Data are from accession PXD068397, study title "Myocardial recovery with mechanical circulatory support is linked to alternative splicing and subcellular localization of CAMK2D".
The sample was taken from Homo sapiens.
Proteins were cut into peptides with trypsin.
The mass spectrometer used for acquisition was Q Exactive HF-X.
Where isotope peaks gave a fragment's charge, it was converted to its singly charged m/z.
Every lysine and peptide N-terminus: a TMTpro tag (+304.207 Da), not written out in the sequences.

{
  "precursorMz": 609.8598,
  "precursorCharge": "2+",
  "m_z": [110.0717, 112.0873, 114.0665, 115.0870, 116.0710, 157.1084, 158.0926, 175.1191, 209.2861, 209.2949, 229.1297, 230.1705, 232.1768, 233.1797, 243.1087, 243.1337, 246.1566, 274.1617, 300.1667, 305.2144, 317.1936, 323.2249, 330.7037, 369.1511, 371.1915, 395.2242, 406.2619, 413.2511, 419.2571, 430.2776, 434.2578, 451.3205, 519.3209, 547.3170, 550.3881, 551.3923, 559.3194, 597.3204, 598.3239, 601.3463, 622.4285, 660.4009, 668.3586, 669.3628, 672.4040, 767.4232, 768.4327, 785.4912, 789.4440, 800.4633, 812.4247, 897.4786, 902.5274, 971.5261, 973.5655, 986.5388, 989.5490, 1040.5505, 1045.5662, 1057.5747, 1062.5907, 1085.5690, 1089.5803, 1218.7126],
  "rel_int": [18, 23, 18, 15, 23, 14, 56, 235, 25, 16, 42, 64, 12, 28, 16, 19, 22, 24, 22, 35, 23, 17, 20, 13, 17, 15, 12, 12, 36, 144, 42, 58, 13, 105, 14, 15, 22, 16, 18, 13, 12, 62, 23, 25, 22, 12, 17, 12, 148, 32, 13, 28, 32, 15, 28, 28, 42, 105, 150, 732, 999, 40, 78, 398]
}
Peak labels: 175.1191: y1, 246.1566: y2, 317.1936: y3, 430.2776: y4, 559.3194: y5, 672.4040: y6, 800.4633: y7, 419.2571: b1, 547.3170: b2, 660.4009: b3, 789.4440: b4, 902.5274: b5, 973.5655: b6, 157.1084: y1-18, 158.0926: y1-17, 229.1297: y2-17, 300.1667: y3-17, 413.2511: y4-17, 519.3209: a2, 601.3463: parent-17^2+, 1218.7126: parent, 371.1915: internal QLE, 112.0873: immonium R-17, 305.2144: tag ion
Potential peptides: {"NQLELAAR": 0.99}
Mods: only the fixed ones | Precursor error: -0.2 ppm | Explained intensity: 35% | Bonds covered: 7 of 7 | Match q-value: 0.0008 | Protein: Mitochondrial inner membrane protein OXA1L (OXA1L, Q15070) | Protein's organism: Homo sapiens | Stretches of unproven order: none